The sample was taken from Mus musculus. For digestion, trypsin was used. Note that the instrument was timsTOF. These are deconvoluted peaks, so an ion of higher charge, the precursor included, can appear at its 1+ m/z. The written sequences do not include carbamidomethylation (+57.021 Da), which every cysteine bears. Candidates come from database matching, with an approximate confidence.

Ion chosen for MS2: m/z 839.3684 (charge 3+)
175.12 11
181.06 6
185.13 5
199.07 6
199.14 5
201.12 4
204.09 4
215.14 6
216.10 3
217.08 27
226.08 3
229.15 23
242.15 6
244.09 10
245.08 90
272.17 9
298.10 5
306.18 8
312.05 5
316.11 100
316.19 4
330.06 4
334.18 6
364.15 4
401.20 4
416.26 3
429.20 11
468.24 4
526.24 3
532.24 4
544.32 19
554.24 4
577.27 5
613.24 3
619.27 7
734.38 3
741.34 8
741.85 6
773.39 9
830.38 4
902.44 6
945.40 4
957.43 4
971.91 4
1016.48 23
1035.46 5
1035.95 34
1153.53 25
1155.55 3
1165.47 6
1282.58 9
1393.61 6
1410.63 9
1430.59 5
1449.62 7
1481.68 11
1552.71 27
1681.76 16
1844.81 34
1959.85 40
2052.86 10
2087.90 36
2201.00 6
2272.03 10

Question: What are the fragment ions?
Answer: y1 = 175.12, y3 = 416.26, y4 = 544.32, y6 = 773.39, y7 = 902.44, y8 = 1016.48, y9 = 1153.53, y9(2+) = 577.27, y10 = 1282.58, y11 = 1410.63, y12 = 1481.68, y12(2+) = 741.34, y13 = 1552.71, y14 = 1681.76, y15 = 1844.81, y16 = 1959.85, y17 = 2087.90, y18 = 2201.00, y19 = 2272.03, b2 = 245.08, b3 = 316.11, b4 = 429.20, y11-NH3 = 1393.61, y16-NH3(2+) = 971.91, y17-H2O(2+) = 1035.46, y17-NH3(2+) = 1035.95, b3-H2O = 298.10, a2 = 217.08, a4 = 401.20, int(AI) = 185.13, int(QD-CO) = 216.10, int(IQ) = 242.15, int(QD) = 244.09, int(YEA) = 364.15

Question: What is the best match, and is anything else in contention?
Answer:
1. DEAIQDYEAAQEHNENDQQIR | very strong

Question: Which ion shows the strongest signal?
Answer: m/z 316.11 represents b3, namely the first 3 residues (DEA), charge 1+.

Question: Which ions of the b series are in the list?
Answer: b2, b3 and b4.

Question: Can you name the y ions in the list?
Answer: y1, y3, y4, y6, y7, y8, y9, y10, y11, y12, y13, y14, y15, y16, y17, y18 and y19.

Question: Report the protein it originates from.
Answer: DnaJ homolog subfamily C member 3 (Dnajc3, Q91YW3), residues 357 to 377.